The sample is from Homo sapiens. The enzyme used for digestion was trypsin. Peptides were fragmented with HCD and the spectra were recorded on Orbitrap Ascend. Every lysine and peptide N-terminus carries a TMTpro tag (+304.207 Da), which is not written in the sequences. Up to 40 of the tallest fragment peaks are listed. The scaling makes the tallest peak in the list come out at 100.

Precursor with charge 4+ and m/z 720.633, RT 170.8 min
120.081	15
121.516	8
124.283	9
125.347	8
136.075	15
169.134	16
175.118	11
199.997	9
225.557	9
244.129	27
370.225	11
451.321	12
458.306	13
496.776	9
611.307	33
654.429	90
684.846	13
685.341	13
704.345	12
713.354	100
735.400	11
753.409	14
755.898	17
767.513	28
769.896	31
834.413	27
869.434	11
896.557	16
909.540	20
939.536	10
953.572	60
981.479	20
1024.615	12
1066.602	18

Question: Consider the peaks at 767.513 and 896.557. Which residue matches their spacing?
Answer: Between the peaks lies a gap of 129.044, matching glutamate (E), for which the residue mass is 129.043.

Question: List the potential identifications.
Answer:
#1 TFSHELSDFGLESTAGEIPVVAIR	confident

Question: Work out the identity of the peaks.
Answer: 713.354 -> b10++, 654.429 -> y6, 953.572 -> y9, 611.307 -> b8++, 769.896 -> b11++, 767.513 -> y7, 834.413 -> b12++, 896.557 -> y8, 120.081 -> imm(F), 458.306 -> y4, 684.846 -> b9++, 704.345 -> b10-H2O++, 1024.615 -> y10, 175.118 -> y1

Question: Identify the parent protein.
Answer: Protein disulfide-isomerase A3 (PDIA3, P30101), residues 306 to 329.

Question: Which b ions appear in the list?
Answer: b8, b9, b10, b11 and b12.